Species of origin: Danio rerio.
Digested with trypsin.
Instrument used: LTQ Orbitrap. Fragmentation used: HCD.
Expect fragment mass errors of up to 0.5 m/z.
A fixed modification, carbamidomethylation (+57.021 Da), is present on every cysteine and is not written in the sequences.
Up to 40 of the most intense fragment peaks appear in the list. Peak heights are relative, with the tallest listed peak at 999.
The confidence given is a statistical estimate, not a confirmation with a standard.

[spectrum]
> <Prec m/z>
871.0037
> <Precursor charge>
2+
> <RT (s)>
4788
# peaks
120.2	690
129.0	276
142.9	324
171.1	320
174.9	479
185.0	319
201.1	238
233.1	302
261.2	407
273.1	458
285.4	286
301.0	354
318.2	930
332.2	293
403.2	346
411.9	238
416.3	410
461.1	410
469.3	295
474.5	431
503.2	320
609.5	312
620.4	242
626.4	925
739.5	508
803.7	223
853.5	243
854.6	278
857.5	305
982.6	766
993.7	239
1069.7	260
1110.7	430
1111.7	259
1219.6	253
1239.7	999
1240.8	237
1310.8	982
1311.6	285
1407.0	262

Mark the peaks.
174.9 = y1; 416.3 = y3; 626.4 = y5; 739.5 = y6; 853.5 = y7; 982.6 = y8; 1110.7 = y9; 1239.7 = y10; 620.4 = y10^2; 1310.8 = y11; 171.1 = b2; 318.2 = b3; 609.5 = y5-17; 120.2 = imm. F; 1111.7 = y9+i; 1240.8 = y10+i

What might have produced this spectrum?
AVFLAEQENIPILKR - high, 99%

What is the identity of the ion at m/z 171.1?
You are looking at b2 at m/z 171.1, which corresponds to the first 2 residues (AV), charge 1+.

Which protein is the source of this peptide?
Sodium/potassium-transporting ATPase subunit alpha (atp1a1a.1, Q9DGL6), residues 434 to 448.

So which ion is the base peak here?
m/z 1239.7 is assigned as y10, that is, the last 10 residues (EQENIPILKR), charge 1+.

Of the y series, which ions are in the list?
y1, y3, y5, y6, y7, y8, y9, y10 and y11.